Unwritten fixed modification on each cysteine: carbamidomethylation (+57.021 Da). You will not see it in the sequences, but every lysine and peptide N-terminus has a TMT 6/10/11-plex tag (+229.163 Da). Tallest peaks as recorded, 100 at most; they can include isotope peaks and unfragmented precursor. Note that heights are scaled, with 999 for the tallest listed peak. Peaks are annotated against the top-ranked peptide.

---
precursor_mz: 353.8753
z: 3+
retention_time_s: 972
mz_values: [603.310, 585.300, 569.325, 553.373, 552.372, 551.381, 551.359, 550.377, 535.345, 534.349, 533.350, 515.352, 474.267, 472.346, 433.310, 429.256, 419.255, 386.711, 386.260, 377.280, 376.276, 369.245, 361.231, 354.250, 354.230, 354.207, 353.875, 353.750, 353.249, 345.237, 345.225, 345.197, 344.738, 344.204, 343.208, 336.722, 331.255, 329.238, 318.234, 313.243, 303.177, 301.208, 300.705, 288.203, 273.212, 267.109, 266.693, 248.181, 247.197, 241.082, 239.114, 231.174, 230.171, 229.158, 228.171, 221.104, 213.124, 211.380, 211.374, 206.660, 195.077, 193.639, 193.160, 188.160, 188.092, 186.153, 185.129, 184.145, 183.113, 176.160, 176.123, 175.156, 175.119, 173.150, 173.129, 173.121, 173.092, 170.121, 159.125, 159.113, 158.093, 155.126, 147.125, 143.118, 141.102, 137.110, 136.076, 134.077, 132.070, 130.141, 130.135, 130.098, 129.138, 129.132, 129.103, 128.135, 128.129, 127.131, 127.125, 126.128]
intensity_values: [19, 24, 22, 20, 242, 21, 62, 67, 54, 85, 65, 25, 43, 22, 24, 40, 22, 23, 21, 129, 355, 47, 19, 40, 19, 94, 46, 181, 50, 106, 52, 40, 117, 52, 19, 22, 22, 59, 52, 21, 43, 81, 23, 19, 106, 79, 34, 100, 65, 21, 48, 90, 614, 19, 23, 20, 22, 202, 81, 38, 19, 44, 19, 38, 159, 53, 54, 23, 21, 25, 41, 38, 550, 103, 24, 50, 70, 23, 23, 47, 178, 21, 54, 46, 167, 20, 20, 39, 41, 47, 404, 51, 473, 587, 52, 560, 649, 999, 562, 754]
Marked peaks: 175.119 -> y1 +R, 288.203 -> y2 +I, 345.225 -> y3 +G, 474.267 -> y4 +E, 603.310 -> y5 +E, 301.208 -> b1 +A, 229.158 -> b2++ +R, 386.711 -> b5++ +EEG, 158.093 -> y1-NH3, 585.300 -> y5-H2O, 569.325 -> b3-NH3, 273.212 -> a1, 353.875 -> precursor+++, 230.171 -> intact tag, 126.128 -> reporter ion, 127.125 -> reporter ion, 127.131 -> reporter ion, 128.129 -> reporter ion, 128.135 -> reporter ion, 129.132 -> reporter ion, 129.138 -> reporter ion, 130.135 -> reporter ion, 130.141 -> reporter ion, 176.123 -> y1 M+1, 231.174 -> intact tag M+1
Peptide: AREEGIR (0.95)
Modifications: only the fixed ones
Formula: C41[13C]4H79N14[15N]O14
Precursor error: +0.5 ppm
Explained intensity: 62%
Bond coverage: 6 of 6
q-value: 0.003

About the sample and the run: The sample material stems from Mus musculus. The sample: material: liver. Peptides were produced with trypsin as the protease. Instrument | Q Exactive HF.